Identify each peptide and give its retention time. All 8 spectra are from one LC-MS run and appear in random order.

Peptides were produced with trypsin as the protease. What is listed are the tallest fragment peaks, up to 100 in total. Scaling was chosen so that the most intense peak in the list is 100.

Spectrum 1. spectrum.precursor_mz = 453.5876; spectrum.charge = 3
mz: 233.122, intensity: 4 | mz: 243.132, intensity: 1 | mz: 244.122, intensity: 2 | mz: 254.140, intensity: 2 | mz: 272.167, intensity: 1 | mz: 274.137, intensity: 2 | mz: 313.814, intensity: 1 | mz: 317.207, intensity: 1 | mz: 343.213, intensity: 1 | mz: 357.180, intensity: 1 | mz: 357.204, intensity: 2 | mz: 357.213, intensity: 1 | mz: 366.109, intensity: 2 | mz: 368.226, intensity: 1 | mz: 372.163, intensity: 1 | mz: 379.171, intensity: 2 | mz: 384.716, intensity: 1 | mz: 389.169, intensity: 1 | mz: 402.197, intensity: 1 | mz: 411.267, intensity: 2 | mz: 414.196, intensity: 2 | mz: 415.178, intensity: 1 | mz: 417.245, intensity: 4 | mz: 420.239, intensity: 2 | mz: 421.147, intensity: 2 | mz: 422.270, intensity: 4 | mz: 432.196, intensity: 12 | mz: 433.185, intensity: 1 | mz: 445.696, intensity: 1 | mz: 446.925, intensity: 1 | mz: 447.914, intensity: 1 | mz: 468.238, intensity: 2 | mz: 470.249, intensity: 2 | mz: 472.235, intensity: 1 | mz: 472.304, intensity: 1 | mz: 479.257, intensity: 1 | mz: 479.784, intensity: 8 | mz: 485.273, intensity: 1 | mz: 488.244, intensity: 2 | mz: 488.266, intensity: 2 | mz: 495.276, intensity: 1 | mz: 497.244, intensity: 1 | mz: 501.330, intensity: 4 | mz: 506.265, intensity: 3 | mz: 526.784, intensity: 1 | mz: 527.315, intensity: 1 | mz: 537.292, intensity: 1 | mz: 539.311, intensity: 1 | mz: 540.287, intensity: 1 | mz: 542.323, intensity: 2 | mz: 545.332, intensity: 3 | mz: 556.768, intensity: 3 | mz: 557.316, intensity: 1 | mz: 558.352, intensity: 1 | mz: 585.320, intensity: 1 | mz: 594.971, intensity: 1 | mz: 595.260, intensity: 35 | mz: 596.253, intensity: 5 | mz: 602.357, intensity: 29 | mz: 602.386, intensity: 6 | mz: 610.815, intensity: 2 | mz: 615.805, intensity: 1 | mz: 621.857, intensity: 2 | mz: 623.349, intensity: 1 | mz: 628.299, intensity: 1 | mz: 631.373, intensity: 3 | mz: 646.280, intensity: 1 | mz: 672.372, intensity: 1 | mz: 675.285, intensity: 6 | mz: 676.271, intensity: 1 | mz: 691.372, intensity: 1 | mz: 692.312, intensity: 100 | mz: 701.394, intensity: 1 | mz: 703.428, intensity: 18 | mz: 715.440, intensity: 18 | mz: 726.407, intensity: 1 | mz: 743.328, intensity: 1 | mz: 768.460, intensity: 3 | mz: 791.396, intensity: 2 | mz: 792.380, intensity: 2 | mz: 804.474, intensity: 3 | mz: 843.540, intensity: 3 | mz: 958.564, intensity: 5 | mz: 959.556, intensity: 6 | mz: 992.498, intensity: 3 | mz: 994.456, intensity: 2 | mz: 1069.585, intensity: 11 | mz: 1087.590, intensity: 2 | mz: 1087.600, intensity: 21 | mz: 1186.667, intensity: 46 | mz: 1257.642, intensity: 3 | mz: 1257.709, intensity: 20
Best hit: TAVEDKLGKLER
Confidence: 99%
Matched peaks: y3 +LER at 417.245, y4 +K at 545.332, y5 +G at 602.357, y6 +L at 715.440, y7 +K at 843.540, y7(2+) at 422.270, y8 +D at 958.564, y8(2+) at 479.784, y9 +E at 1087.600, y10 +V at 1186.667, y11 +A at 1257.709, y9-H2O at 1069.585, y10-NH3(2+) at 585.320, parent-NH3(3+) at 447.914, int(DKL) at 357.213, int(AVED) at 415.178, int(VEDK) at 472.235
RT (min): 14.4

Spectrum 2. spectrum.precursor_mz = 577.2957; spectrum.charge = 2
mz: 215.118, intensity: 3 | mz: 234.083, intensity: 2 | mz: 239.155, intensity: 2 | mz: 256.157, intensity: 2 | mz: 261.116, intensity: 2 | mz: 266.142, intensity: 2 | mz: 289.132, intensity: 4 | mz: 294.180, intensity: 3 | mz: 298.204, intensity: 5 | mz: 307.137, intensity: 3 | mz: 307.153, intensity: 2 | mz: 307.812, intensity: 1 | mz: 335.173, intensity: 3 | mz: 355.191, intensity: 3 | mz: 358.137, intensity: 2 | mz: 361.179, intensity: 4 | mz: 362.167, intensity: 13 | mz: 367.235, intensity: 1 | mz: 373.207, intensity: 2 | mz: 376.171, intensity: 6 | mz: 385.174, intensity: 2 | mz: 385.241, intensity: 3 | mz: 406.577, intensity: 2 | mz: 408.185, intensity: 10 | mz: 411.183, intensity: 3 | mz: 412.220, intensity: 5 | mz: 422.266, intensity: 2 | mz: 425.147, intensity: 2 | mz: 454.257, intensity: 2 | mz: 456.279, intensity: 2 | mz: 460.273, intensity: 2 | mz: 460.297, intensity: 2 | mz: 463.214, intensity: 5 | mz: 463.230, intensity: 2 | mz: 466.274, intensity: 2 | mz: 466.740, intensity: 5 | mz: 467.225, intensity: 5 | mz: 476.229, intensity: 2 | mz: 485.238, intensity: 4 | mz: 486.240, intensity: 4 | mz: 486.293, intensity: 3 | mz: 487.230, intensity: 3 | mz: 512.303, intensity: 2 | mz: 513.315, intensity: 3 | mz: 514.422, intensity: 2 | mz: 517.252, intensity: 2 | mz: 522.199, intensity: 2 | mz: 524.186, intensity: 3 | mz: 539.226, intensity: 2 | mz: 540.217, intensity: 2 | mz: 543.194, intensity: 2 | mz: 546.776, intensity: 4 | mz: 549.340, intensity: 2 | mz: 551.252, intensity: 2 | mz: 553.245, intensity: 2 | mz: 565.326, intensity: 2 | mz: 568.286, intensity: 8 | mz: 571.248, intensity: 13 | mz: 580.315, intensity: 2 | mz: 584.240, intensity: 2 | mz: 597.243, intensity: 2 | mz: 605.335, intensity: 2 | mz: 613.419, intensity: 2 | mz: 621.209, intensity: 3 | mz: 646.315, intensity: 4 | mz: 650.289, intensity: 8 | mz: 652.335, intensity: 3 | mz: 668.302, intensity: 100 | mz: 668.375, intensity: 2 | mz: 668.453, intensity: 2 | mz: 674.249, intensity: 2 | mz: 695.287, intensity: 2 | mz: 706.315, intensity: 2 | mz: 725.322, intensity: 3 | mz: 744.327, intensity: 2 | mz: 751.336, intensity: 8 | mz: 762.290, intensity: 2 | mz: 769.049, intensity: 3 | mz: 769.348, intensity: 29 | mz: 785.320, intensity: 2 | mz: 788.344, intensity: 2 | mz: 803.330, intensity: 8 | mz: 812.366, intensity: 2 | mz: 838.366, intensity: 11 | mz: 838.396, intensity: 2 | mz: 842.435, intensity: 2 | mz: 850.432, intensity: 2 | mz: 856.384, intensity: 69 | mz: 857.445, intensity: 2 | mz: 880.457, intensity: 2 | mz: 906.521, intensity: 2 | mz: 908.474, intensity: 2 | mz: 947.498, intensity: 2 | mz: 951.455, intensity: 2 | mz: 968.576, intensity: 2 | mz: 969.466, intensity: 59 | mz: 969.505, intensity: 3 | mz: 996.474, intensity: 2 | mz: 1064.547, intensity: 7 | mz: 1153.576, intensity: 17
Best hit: ALLSTPYTC(+57.02)K
Confidence: 99%
Matched peaks: y2 +C(+57.02)K at 307.137, y3 +T at 408.185, y4 +Y at 571.248, y5 +P at 668.302, y6 +T at 769.348, y6(2+) at 385.174, y7 +S at 856.384, y8 +L at 969.466, y8(2+) at 485.238, b3 +ALL at 298.204, b4 +S at 385.241, b5 +T at 486.293, y2-H2O at 289.132, y4-H2O at 553.245, y5-H2O at 650.289, y6-H2O at 751.336, y6-H2O(2+) at 376.171, y7-H2O at 838.366, y8-H2O at 951.455, y8-H2O(2+) at 476.229, y9-H2O at 1064.547, b4-H2O at 367.235, b6-H2O at 565.326, parent-H2O(2+) at 568.286, parent at 1153.576, int(TPY) at 362.167, int(YTC(+57.02)) at 425.147, int(TPYT) at 463.214, int(PYTC(+57.02)) at 522.199
RT (min): 28.9

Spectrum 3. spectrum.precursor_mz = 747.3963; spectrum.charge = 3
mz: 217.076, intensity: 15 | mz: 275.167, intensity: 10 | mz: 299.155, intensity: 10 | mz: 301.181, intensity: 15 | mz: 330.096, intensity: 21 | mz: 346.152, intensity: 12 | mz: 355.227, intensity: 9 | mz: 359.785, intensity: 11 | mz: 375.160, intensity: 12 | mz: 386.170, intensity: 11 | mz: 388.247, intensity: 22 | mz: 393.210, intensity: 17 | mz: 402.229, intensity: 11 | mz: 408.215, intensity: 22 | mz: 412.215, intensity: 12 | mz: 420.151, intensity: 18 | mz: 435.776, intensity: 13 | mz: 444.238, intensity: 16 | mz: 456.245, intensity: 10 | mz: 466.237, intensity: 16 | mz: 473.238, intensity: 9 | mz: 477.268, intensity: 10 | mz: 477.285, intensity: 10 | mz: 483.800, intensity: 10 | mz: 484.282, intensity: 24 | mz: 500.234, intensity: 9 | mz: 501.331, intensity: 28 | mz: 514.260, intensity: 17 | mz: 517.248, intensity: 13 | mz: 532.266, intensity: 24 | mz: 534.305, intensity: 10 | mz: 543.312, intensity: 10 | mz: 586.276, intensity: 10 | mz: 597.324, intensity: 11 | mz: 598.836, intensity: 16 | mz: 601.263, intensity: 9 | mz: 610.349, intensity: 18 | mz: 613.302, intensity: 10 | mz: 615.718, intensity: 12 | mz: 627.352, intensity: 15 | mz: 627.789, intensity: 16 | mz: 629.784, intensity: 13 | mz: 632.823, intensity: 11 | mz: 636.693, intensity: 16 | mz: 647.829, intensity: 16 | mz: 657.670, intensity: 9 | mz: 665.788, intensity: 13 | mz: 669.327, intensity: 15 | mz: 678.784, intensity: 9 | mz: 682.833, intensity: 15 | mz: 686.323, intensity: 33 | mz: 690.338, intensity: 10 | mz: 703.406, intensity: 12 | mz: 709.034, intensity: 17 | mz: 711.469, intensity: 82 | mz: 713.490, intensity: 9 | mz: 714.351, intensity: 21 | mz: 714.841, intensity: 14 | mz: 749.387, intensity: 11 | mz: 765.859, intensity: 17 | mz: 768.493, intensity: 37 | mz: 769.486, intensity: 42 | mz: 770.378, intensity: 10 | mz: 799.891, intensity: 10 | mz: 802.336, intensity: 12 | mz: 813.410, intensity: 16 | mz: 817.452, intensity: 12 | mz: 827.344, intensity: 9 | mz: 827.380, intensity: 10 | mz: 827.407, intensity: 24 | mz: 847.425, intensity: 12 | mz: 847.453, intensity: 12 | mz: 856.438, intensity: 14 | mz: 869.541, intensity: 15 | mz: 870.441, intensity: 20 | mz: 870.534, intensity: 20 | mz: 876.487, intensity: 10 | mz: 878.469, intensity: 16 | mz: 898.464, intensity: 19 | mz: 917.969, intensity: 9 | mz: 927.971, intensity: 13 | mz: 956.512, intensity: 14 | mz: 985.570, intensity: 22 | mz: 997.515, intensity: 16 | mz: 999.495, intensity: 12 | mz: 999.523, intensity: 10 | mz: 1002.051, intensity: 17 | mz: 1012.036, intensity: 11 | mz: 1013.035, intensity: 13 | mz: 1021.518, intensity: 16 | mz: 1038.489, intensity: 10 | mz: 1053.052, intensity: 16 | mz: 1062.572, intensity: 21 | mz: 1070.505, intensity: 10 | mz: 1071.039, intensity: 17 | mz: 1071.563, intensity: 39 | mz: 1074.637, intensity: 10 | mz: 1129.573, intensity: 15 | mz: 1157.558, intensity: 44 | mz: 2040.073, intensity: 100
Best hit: VTGATVHFVDAGTDTGPIILQK
Confidence: 99%
Matched peaks: y2 +QK at 275.167, y3 +L at 388.247, y4 +I at 501.331, y6 +PI at 711.469, y7 +G at 768.493, y8 +T at 869.541, y10(2+) +TD at 543.312, y16(2+) at 856.438, y18(2+) +TV at 956.512, y20 +GA at 2040.073, y21(2+) +T at 1071.039, b8 at 813.410, b10(2+) +VD at 514.260, b14(2+) at 686.323, b18(2+) at 870.441, y9-NH3(2+) at 484.282, y10-H2O(2+) at 534.305, y12-NH3(2+) at 598.836, y16-H2O(2+) at 847.453, y20-NH3(2+) at 1012.036, y21-NH3(2+) at 1062.572, b5-H2O at 412.215, b19-H2O(2+) at 917.969
RT (min): 54.5

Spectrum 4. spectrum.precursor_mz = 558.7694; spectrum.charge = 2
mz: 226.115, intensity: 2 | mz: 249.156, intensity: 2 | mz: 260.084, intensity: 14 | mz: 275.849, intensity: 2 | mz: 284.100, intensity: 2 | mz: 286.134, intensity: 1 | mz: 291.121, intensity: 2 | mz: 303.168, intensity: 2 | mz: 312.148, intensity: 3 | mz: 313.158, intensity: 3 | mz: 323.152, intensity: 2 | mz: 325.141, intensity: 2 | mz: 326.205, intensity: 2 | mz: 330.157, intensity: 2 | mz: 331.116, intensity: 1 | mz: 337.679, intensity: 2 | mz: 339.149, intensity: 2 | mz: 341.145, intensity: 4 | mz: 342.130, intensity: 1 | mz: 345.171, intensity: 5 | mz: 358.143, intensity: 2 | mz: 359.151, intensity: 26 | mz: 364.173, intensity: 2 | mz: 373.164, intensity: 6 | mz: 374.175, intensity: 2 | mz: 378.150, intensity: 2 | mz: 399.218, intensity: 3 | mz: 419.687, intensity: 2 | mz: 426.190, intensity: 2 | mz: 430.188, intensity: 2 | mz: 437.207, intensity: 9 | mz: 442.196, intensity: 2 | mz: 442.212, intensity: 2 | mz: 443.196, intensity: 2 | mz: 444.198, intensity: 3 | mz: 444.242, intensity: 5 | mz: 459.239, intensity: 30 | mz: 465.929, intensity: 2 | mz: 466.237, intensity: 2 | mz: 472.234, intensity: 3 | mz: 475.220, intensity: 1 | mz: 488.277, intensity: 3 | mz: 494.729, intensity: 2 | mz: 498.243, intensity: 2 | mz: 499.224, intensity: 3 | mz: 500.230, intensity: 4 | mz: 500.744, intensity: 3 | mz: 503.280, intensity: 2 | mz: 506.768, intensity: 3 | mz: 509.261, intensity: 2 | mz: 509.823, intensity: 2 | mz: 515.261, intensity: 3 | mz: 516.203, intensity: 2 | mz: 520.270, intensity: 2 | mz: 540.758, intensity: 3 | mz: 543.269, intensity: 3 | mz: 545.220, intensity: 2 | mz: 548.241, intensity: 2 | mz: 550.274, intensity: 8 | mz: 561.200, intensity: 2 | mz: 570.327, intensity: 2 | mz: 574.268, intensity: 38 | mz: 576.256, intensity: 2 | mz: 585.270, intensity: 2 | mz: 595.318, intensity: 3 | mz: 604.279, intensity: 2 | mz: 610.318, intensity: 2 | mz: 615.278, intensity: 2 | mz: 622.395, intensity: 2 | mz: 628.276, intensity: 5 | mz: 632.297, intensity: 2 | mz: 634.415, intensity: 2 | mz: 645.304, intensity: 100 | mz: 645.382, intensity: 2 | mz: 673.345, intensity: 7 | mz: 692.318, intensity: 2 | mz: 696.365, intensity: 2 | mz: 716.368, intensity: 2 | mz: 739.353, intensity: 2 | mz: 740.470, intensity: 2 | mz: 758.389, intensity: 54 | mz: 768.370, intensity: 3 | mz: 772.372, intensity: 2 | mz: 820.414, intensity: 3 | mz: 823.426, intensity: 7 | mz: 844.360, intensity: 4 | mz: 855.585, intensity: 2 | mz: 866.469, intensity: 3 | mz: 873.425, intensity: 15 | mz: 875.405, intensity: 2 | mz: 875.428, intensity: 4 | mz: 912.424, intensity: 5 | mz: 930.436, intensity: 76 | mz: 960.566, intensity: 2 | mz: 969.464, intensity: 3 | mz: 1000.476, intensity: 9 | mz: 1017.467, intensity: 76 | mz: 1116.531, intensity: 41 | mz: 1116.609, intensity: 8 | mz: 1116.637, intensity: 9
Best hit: VSGDIADFHR
Confidence: 99%
Matched peaks: y3 +FHR at 459.239, y4 +D at 574.268, y5 +A at 645.304, y5(2+) at 323.152, y6 +I at 758.389, y7 +D at 873.425, y7(2+) at 437.207, y8 +G at 930.436, y9 +S at 1017.467, b4 at 359.151, b5 +I at 472.234, b6 +A at 543.269, y3-NH3 at 442.212, y5-NH3 at 628.276, y8-H2O at 912.424, y9-H2O(2+) at 500.230, b3-H2O at 226.115, b4-H2O at 341.145, a5 at 444.242, parent at 1116.531, int(SGD) at 260.084
RT (min): 15.6

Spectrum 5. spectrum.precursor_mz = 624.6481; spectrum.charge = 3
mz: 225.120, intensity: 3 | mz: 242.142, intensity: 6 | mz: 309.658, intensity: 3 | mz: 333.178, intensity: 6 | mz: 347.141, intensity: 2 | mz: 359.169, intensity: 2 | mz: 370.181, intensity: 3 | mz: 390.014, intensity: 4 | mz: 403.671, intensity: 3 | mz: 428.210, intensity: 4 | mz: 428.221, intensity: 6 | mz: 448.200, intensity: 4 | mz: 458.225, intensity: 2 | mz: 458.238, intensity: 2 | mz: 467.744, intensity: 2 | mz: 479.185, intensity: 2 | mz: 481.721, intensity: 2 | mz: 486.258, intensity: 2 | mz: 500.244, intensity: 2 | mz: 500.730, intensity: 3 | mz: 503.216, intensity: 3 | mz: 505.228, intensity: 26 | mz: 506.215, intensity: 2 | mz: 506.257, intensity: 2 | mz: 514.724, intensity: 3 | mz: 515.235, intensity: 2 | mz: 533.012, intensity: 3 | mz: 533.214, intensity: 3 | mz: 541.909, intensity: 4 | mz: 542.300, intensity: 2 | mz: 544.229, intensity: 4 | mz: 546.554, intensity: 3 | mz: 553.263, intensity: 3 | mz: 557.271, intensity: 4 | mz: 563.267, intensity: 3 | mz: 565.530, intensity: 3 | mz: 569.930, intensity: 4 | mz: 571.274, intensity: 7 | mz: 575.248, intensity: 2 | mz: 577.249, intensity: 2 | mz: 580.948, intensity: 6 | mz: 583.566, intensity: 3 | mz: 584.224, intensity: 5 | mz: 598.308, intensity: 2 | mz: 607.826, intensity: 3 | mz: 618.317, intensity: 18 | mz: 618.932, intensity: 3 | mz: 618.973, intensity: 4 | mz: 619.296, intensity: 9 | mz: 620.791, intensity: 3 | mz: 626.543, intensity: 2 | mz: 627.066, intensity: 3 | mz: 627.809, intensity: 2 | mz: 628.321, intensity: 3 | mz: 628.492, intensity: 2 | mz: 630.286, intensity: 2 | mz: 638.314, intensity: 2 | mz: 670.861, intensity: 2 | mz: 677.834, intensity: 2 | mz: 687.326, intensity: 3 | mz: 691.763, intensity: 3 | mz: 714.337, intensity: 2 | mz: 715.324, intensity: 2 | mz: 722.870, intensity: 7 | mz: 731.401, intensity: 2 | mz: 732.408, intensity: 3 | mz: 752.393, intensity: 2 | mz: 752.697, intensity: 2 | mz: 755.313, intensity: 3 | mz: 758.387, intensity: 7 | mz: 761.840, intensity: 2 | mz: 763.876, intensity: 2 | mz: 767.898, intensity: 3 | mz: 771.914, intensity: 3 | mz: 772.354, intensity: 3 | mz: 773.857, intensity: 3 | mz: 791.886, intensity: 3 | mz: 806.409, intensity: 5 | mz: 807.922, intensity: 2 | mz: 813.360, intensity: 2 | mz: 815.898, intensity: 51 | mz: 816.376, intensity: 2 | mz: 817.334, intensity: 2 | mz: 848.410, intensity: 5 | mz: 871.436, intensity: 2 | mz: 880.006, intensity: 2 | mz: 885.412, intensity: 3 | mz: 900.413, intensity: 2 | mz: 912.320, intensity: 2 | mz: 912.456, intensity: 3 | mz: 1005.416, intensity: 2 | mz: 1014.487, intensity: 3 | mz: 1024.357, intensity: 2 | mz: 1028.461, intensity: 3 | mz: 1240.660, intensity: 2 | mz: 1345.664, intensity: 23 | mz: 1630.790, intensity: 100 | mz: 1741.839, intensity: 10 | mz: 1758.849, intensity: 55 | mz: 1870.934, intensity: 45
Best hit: IQDAVAREEELLGDTGR
Confidence: 99%
Matched peaks: y5 at 505.228, y6 +L at 618.317, y6(2+) at 309.658, y7 +L at 731.401, y12 at 1345.664, y13(2+) +V at 722.870, y14(2+) +A at 758.387, y15 +D at 1630.790, y15(2+) at 815.898, y16 +Q at 1758.849, b4 at 428.210, b6 +VA at 598.308, b10(2+) at 571.274, b11(2+) +L at 627.809, y16-NH3 at 1741.839, b2-NH3 at 225.120, b11-NH3(2+) at 619.296, parent-NH3(3+) at 618.973, int(REEE) at 544.229
RT (min): 42.2

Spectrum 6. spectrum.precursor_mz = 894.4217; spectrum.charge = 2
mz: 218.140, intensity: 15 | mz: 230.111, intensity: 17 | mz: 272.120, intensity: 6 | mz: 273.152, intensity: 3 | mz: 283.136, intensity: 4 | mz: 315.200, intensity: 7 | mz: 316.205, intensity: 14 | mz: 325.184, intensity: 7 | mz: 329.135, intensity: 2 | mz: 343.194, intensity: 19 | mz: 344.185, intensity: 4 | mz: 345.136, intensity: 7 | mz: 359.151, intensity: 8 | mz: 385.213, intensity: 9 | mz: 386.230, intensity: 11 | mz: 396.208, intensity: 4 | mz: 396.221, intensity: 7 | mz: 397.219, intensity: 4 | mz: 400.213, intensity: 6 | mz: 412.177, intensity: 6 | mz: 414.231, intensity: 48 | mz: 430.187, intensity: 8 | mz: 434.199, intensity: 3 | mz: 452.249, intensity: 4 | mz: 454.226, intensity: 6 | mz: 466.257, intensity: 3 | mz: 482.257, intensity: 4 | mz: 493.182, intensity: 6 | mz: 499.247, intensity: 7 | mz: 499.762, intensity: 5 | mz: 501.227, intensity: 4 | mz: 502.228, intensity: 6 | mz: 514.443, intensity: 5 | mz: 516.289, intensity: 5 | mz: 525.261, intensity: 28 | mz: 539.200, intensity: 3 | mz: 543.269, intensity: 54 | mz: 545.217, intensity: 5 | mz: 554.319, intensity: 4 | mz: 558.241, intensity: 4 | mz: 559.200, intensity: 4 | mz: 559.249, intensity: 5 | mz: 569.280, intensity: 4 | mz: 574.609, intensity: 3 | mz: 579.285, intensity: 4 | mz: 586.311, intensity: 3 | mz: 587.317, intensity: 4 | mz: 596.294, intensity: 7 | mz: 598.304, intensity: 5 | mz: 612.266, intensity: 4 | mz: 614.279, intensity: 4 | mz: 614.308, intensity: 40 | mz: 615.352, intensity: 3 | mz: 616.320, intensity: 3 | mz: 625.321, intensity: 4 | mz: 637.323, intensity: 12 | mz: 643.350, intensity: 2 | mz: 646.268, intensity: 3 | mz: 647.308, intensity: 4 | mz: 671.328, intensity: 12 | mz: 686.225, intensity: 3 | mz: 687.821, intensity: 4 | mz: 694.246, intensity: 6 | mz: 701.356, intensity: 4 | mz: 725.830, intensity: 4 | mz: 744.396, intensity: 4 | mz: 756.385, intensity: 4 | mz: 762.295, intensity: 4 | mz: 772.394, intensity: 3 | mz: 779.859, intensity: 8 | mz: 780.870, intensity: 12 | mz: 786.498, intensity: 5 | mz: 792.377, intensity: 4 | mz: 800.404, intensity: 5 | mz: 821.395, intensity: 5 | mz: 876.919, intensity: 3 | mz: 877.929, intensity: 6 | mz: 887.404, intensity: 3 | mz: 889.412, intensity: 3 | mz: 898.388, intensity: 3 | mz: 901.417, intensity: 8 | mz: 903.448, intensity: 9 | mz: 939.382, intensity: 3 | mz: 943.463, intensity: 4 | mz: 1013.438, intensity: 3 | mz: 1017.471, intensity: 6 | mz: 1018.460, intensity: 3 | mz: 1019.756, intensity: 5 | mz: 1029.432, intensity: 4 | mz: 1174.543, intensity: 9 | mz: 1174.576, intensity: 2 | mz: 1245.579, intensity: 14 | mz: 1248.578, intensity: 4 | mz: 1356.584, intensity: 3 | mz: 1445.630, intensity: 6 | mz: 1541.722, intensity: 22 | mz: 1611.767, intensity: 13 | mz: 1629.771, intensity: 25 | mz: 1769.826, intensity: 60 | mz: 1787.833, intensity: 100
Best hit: SAAIAEAGTDTYGNTFAK
Confidence: 99%
Matched peaks: y4 at 466.257, y6 +GN at 637.323, y7 +Y at 800.404, y8 +T at 901.417, y10(2+) +TD at 559.249, y11 +G at 1174.543, y12 +A at 1245.579, y13(2+) +E at 687.821, y14 +A at 1445.630, y15(2+) +I at 779.859, y16 +A at 1629.771, b3 +SAA at 230.111, b4 +I at 343.194, b5 +A at 414.231, b6 +E at 543.269, b7 +A at 614.308, b8 +G at 671.328, b9 +T at 772.394, b10 +D at 887.404, y12-H2O(2+) at 614.279, y13-H2O at 1356.584, y15-NH3 at 1541.722, y16-H2O at 1611.767, b4-H2O at 325.184, b5-H2O at 396.221, b6-H2O at 525.261, b7-H2O at 596.294, a4 at 315.200, a7 at 586.311, parent at 1787.833, int(AEA) at 272.120, int(AGTD) at 345.136, int(EAGT) at 359.151, int(NTFA) at 434.199
RT (min): 34.2

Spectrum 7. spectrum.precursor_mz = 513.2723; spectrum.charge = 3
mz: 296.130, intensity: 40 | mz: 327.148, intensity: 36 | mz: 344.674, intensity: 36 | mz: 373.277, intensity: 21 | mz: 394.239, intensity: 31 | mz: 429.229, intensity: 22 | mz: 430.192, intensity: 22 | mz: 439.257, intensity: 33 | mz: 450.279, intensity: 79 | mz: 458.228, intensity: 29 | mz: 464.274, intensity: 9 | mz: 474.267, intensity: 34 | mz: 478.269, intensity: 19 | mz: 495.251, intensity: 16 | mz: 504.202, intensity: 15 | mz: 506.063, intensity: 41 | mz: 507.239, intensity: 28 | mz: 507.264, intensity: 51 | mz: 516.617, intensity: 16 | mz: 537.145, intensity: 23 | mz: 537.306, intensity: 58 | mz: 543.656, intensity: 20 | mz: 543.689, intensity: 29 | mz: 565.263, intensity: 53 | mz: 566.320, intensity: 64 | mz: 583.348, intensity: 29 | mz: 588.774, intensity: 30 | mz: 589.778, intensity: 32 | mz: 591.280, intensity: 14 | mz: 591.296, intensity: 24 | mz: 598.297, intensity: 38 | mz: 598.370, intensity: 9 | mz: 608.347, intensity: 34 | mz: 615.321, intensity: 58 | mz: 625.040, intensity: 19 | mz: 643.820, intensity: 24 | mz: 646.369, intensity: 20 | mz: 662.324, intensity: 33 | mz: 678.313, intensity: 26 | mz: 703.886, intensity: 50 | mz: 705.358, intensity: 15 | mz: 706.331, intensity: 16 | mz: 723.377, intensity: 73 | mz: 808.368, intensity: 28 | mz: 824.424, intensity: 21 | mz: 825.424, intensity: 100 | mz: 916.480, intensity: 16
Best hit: MKIQNVTDASFRK
Confidence: 99%
Matched peaks: y3 +FRK at 450.279, y4 +S at 537.306, y5 +A at 608.347, y6 +D at 723.377, y7 +T at 824.424, y12(2+) at 703.886, b5 at 615.321, y6-H2O at 705.358, b5-NH3 at 598.297, parent-H2O(3+) at 507.264, int(NVTD) at 430.192
RT (min): 18.4

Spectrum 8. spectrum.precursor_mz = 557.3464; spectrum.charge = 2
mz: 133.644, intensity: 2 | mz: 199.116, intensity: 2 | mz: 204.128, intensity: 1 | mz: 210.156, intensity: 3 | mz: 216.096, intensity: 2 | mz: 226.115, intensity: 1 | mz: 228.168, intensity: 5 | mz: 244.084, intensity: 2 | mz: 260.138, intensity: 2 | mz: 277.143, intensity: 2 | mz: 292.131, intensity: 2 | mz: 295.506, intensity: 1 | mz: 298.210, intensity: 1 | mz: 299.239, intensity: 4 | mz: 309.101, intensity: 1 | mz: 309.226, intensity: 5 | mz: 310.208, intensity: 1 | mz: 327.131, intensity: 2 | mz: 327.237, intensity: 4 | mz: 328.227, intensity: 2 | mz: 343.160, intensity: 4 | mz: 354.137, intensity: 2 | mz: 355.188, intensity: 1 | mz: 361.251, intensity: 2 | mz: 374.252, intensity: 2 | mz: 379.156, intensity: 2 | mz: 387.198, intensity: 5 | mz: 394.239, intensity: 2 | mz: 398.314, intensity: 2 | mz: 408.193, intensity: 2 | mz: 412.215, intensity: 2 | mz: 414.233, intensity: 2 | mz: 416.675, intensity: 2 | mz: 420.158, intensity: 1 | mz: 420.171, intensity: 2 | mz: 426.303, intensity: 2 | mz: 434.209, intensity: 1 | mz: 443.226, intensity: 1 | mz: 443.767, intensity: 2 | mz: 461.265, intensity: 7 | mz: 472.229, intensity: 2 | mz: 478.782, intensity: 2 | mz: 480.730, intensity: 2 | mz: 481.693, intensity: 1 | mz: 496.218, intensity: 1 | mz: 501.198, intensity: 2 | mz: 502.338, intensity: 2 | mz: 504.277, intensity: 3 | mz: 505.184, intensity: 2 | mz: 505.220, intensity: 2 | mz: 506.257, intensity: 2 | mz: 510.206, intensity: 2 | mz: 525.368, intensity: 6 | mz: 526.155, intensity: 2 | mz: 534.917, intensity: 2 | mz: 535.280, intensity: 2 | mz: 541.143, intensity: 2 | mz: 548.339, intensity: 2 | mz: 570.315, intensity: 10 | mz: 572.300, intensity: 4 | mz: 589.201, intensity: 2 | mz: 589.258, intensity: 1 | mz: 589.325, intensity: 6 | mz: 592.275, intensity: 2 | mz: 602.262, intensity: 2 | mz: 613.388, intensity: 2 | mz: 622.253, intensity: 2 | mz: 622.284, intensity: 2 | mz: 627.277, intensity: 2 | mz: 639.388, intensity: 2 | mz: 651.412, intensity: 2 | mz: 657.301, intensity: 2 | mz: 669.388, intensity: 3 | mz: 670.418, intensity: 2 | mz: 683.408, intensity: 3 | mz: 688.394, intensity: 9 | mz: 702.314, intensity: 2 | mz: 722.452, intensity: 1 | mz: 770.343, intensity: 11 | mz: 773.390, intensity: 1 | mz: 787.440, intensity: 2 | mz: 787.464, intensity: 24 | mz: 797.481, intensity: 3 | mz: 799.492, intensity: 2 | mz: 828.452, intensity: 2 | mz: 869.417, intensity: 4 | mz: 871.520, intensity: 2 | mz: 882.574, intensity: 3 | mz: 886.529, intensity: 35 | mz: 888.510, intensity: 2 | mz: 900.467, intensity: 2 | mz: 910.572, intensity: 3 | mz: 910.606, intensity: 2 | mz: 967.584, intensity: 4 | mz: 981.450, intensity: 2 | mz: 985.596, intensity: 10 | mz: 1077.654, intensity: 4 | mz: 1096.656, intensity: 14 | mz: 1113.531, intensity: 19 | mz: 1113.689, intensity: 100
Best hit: KVVVVQSGIGK
Confidence: 99%
Matched peaks: y5 at 461.265, y6 +Q at 589.325, y7 +V at 688.394, y8 +V at 787.464, y8(2+) at 394.239, y9 +V at 886.529, y9(2+) at 443.767, y10 +V at 985.596, b2 +KV at 228.168, b3 +V at 327.237, b4 +V at 426.303, b5 +V at 525.368, b8 +QSG at 797.481, b9 +I at 910.572, b10 +G at 967.584, y6-NH3 at 572.300, b2-H2O at 210.156, b3-H2O at 309.226, b3-NH3 at 310.208, b7-H2O at 722.452, a3 at 299.239, a9 at 882.574, parent-H2O(2+) at 548.339, parent at 1113.689, int(VVV) at 298.210, int(VVQS) at 414.233
RT (min): 9.6